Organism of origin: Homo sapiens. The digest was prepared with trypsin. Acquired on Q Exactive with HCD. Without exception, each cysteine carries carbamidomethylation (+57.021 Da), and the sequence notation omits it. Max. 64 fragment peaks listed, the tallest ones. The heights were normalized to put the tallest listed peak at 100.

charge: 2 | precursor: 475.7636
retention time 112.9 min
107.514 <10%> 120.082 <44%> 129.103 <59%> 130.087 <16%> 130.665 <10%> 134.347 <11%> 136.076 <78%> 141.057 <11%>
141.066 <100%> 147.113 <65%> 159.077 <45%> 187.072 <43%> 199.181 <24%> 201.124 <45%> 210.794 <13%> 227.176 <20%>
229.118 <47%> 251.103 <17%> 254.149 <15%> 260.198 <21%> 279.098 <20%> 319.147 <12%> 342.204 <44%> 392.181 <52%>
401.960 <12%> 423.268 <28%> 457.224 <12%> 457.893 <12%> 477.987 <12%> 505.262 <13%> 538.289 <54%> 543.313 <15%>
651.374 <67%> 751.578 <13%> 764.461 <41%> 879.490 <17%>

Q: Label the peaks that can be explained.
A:
| m/z | ion |
|---|---|
| 147.113 | y1 |
| 260.198 | y2 |
| 423.268 | y3 |
| 538.289 | y4 |
| 651.374 | y5 |
| 764.461 | y6 |
| 879.490 | y7 |
| 187.072 | b2 |
| 129.103 | y1-H2O |
| 130.087 | y1-NH3 |
| 159.077 | a2 |
| 199.181 | int(LL-CO) |
| 201.124 | int(DL-CO) |
| 227.176 | int(LL) |
| 229.118 | int(DL) |
| 251.103 | int(DY-CO) |
| 279.098 | int(DY) |
| 342.204 | int(DLL) |
| 392.181 | int(LDY) |
| 136.076 | immonium Y |

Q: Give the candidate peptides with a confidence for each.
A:
1. ADLLDYIK, 99%